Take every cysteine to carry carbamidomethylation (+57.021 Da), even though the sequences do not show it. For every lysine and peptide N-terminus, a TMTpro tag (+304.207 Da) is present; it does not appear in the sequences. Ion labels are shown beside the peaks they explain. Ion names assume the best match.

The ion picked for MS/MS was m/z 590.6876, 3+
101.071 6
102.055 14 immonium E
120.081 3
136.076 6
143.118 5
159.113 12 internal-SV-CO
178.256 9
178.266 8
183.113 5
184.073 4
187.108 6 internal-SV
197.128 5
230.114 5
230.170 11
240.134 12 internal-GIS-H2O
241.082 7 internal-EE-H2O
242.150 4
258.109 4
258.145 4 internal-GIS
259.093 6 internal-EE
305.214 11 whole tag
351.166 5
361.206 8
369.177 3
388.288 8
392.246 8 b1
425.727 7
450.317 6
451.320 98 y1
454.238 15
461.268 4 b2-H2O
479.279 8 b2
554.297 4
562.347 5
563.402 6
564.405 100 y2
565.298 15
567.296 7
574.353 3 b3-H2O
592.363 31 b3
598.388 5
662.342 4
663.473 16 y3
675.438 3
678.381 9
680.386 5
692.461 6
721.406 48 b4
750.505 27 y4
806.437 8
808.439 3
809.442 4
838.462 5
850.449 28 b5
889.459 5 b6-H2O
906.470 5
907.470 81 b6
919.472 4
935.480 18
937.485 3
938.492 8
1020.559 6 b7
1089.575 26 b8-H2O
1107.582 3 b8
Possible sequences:
  SSLEEGISVLK | 0.99
Modified residues: only the fixed ones | Calculated monoisotopic mass: 1769.0432 Da | Precursor mass error: -1.2 ppm | Bond coverage: 10 of 10 | Taxon: Mus musculus

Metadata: The origin of the sample is Mus musculus. Recorded for this sample: material: heart. Digestion enzyme: trypsin. The instrument was Orbitrap Fusion Lumos, and the fragmentation method was HCD.